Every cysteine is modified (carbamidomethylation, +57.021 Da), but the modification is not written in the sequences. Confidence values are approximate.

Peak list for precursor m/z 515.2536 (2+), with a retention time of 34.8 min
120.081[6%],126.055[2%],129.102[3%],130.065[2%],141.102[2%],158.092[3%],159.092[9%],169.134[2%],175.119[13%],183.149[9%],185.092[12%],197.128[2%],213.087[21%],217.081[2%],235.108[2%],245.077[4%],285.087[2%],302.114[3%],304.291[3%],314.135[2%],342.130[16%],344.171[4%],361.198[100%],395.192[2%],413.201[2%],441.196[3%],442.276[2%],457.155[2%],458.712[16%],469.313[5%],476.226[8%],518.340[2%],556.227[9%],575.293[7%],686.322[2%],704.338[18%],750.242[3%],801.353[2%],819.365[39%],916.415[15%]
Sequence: LPDEVDWR - 99%
Calculated mass: 1028.4927 Da | Matched intensity: 88% | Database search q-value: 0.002 | Precursor neutral mass: 1028.493 Da
Interpreted peaks: y1-NH3 = 158.092 | immonium W = 159.092 | y1 = 175.119 | a2 = 183.149 | internal-PD-CO = 185.092 | internal-PD = 213.087 | internal-DE-CO = 217.081 | internal-DE = 245.077 | internal-DW = 302.114 | internal-PDE = 342.130 | y2-NH3 = 344.171 | y2 = 361.198 | internal-PDEV = 441.196 | y7++ = 458.712 | y3 = 476.226 | internal-PDEVD = 556.227 | y4 = 575.293 | y5-H2O = 686.322 | y5 = 704.338 | y6-H2O = 801.353 | y6 = 819.365 | y7 = 916.415

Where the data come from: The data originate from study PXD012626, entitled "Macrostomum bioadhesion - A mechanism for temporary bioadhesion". The biological material was derived from Macrostomum lignano. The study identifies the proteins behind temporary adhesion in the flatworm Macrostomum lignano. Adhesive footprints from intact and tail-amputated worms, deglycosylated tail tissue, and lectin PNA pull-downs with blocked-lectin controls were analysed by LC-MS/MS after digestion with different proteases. Experimental condition: strain: DV1. Proteins were cut into peptides with trypsin. Mass spectrometer: Q Exactive. Fragmentation method: HCD.